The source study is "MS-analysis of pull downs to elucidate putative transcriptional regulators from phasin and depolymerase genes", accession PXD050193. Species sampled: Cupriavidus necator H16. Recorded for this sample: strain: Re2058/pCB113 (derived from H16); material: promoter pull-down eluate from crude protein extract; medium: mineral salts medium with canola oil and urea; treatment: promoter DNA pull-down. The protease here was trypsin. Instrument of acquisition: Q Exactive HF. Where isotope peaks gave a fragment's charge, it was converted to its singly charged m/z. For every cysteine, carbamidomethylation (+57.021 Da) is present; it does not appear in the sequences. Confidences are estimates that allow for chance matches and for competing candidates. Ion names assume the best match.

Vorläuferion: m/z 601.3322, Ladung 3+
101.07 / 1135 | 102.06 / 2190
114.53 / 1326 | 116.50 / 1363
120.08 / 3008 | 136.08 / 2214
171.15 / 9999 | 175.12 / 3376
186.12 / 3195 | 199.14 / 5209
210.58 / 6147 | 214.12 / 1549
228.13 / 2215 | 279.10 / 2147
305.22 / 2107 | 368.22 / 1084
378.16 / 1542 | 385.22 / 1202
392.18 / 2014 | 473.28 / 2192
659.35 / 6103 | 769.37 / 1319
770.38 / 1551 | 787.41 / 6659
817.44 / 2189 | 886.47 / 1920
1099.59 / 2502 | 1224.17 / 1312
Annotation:
m/z 101.07: immonium Q
m/z 102.06: immonium E
m/z 136.08: immonium Y
m/z 171.15: a2+
m/z 175.12: y1+
m/z 186.12: internal-NV-CO
m/z 199.14: b2+
m/z 214.12: internal-NV
m/z 228.13: internal-IN
m/z 279.10: internal-YD
m/z 385.22: y3-NH3+
m/z 473.28: y4+
m/z 659.35: y6+
m/z 770.38: y7-NH3+
m/z 787.41: y7+
m/z 817.44: b7+
m/z 886.47: y8+
m/z 1099.59: y10+
Top candidate: VVYDLINVVQGEANLR (very high, 99%)
Modifications: none
Elemental formula: C80H132N22O25
Precursor mass error: +0.8 ppm
Matched intensity: 73%
Bonds covered: 8 of 15
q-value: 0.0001